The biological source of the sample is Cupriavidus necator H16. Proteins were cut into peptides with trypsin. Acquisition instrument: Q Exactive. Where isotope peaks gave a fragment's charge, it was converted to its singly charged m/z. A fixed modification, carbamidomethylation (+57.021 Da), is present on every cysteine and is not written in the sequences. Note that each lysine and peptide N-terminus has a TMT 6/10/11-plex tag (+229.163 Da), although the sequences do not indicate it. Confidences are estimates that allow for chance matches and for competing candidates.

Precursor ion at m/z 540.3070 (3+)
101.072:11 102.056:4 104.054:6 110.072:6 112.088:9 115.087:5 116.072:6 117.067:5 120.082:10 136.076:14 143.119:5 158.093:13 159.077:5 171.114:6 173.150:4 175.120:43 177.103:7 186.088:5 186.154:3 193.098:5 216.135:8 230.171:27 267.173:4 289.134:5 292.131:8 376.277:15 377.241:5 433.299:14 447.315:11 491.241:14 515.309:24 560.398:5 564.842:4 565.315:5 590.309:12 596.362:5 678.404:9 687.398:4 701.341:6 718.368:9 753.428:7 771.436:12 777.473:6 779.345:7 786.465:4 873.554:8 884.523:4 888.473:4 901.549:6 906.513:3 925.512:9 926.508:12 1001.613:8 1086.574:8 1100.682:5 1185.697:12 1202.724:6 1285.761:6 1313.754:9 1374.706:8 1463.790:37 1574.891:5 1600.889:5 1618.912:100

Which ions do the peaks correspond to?
175.120 y1
491.241 y4
590.309 y5
718.368 y6
888.473 y8
1086.574 y10
377.241 b1
267.173 b2++
901.549 b6
515.309 b7++
564.842 b8++
1185.697 b9
1313.754 b10
158.093 y1-NH3
289.134 y2-NH3
701.341 y6-NH3
771.436 b5-NH3
884.523 b6-NH3
873.554 a6
1285.761 a10
1618.912 parent
101.072 imm(Q)
104.054 imm(M)
112.088 imm(R-NH3)
120.082 imm(F)
230.171 cleaved tag

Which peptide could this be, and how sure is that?
FRPTGIQVGQMR
Certainty: confident
Other candidates: n/a

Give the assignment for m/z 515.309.
Ion b7++ is the peak at m/z 515.309: the first 7 residues (FRPTGIQ), charge 2+.

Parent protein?
Gamma-glutamyl phosphate reductase (proA, Q0K710), residues 106 to 117.

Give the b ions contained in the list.
b1, b2, b6, b7, b8, b9 and b10.

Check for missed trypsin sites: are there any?
No missed cleavages.